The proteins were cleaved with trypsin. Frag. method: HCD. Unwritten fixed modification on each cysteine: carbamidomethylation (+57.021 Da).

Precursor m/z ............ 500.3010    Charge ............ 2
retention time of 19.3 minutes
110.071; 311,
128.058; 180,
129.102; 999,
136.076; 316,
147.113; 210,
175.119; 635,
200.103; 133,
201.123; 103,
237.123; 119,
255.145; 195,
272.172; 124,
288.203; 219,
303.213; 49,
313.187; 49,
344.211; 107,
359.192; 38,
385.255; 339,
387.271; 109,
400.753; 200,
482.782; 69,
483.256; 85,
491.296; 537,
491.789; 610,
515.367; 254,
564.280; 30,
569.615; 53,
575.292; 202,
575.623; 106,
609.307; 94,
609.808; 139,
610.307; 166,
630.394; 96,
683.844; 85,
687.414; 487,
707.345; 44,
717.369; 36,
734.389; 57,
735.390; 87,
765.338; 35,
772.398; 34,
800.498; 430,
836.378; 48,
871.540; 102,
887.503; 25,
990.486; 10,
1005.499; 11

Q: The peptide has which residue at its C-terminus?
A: Residue: arginine (R).

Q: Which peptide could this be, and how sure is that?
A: QALGDKIVR
Probability: 99%

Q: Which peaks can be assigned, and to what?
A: y1 175.119 | precursor-NH3^2+ 491.789 | precursor-H2O^2+ 491.296 | y6 687.414 | y7 800.498 | y4 515.367 | y7^2+ 400.753 | b2 200.103 | y3 387.271 | y6^2+ 344.211 | y8 871.540 | y5 630.394 | b3 313.187

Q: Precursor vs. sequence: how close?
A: The mass error is +0.2 ppm, as the calculated m/z is 500.3009.

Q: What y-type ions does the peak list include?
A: y1, y3, y4, y5, y6, y7 and y8.

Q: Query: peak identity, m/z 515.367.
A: Identity of m/z 515.367: y4 - the last 4 residues (KIVR), charge 1+.

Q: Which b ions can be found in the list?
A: b2 and b3.